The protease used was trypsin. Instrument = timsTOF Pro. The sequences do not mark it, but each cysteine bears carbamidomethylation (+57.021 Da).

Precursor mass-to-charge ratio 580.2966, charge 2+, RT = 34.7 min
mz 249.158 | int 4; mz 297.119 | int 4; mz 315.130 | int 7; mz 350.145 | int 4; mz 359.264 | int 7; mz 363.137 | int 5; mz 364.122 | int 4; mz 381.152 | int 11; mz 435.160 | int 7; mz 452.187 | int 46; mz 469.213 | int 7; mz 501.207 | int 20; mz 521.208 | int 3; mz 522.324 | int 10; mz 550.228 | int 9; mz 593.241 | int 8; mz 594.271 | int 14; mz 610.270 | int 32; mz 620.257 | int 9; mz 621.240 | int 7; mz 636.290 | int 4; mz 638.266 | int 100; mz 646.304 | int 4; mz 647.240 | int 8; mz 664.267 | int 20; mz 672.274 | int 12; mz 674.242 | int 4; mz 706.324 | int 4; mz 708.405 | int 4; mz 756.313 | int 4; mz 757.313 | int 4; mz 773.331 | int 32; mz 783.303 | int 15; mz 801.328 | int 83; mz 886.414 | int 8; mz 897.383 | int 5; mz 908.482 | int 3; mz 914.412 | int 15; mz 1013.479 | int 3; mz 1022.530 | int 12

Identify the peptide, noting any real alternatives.
HNEAWYIVK
How sure: firm

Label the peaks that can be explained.
| m/z | ion |
|---|---|
| 297.119 | NEA-H2O internal |
| 315.130 | NEA internal |
| 359.264 | y3 |
| 363.137 | b3-H2O |
| 364.122 | b3-NH3 |
| 381.152 | b3 |
| 435.160 | b4-NH3 |
| 452.187 | b4 |
| 501.207 | NEAW internal |
| 522.324 | y4 |
| 550.228 | EAWY internal |
| 610.270 | a5 |
| 620.257 | b5-H2O |
| 621.240 | b5-NH3 |
| 638.266 | b5 |
| 708.405 | y5 |
| 773.331 | a6 |
| 801.328 | b6 |
| 886.414 | a7 |
| 897.383 | b7-NH3 |
| 908.482 | y7 |
| 914.412 | b7 |
| 1013.479 | b8 |
| 1022.530 | y8 |

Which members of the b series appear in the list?
b3, b4, b5, b6, b7 and b8.

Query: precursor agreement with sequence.
The deviation from the calculated m/z of 580.2984 is -3.1 ppm.